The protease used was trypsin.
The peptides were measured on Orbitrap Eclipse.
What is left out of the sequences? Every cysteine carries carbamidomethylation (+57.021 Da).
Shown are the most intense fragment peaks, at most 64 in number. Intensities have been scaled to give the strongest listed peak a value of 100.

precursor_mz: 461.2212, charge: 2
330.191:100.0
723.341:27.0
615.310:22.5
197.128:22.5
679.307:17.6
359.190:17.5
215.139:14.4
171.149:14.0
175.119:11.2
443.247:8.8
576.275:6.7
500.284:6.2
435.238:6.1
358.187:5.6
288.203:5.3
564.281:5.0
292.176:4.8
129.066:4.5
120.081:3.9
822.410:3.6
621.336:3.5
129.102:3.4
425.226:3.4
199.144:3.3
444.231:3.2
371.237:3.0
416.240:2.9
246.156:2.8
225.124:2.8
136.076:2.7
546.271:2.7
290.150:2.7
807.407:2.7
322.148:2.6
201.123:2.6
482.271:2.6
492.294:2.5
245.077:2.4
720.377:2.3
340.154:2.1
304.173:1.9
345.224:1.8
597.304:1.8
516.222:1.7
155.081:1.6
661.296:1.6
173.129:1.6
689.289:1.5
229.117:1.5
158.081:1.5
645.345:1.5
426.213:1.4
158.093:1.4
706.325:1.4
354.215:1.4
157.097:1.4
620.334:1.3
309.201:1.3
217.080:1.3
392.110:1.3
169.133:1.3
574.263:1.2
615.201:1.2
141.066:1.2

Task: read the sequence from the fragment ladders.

Precursor record: m/z 461.2212 | charge 2+ | neutral mass 920.428 Da.

y series read C-terminus first; origin at water plus a proton (19.018):
y1 175.119: +156.101 = R
y2 288.203: +113.084 = L/I
y3 435.238: +147.035 = M(+15.99)
y4 564.281: +129.043 = E
y5 679.307: +115.026 = D
MH+ - last y ion: 242.13 = a gap that could be E + L/I, or K + N

What the steps support is <242.13>DEM[Oxidation]LR; they leave the rest open. L = Leu or Ile.

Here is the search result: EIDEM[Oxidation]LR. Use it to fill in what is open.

242.13 = EI (calculated 242.127)
Calculated mass 920.427 Da; observed 920.428 Da.

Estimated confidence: firm, 99%
Annotated peaks: [(158.09, "y1-NH3+"), (175.12, "y1+"), (215.14, "a2+"), (225.12, "b2-H2O+"), (288.20, "y2+"), (340.15, "y5++"), (435.24, "y3+"), (500.28, "y4-CH4SO+"), (546.27, "y4-H2O+"), (564.28, "y4+"), (615.31, "y5-CH4SO+"), (661.30, "y5-H2O+"), (679.31, "y5+")]